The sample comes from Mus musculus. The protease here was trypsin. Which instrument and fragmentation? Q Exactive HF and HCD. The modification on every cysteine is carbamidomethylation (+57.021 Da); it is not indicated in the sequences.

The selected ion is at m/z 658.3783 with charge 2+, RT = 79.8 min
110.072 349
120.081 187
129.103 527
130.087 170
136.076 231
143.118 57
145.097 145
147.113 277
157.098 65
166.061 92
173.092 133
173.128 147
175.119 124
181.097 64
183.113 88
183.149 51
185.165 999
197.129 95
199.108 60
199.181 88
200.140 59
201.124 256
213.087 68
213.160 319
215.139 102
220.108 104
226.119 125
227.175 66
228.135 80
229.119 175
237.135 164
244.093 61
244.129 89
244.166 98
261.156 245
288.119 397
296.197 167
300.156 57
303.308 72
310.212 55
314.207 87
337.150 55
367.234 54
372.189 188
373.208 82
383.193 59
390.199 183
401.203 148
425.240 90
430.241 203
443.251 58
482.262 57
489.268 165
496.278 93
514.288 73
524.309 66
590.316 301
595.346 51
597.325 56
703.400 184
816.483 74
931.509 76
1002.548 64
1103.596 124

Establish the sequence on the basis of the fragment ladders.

The precursor's neutral mass is 1314.742 Da, given m/z 658.3783 and charge 2+.

y series, read from the C-terminus, beginning at water plus a proton (19.018):
y1 147.113: +128.095 = K
y2 261.156: +114.043 = N
y3 390.199: +129.043 = E
y4 489.268: +99.069 = V
y5 590.316: +101.048 = T
y6 703.400: +113.084 = L/I
y7 816.483: +113.083 = L/I
y8 931.509: +115.026 = D
y9 1002.548: +71.039 = A
y10 1103.596: +101.048 = T
Remaining mass between the last y ion and MH+: 212.15 = maybe L/I + V; order not shown

With a proton (1.007) as the starting point, the b ladder from the N-terminus reads:
b2 213.160: +212.153 = maybe L/I + V; order not shown
b3 314.207: +101.047 = T

Partial sequence: [gap 212.153]TADLLTVENK. L stands for leucine or isoleucine, which have the same mass.

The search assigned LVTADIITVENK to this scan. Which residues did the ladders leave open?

- LV: calculated 212.152, observed 212.153
Peptide mass: 1314.739 Da (calculated).

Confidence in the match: 99%
Identified fragments:
147.113  y1
261.156  y2
390.199  y3
489.268  y4
590.316  y5
703.400  y6
816.483  y7
931.509  y8
1002.548  y9
1103.596  y10
213.160  b2
314.207  b3
129.103  y1-H2O
130.087  y1-NH3
244.129  y2-NH3
372.189  y3-H2O
296.197  b3-H2O
367.234  b4-H2O
482.262  b5-H2O
595.346  b6-H2O
185.165  a2
145.097  TA-CO internal
173.092  TA internal
173.128  VT-CO internal
183.113  VT-H2O internal
197.129  IT-H2O internal
199.181  II-CO internal
201.124  VT internal
215.139  IT internal
227.175  II internal
229.119  DI internal
244.093  EN internal
288.119  TAD internal
300.156  ADI internal
401.203  TADI internal
443.251  DIIT internal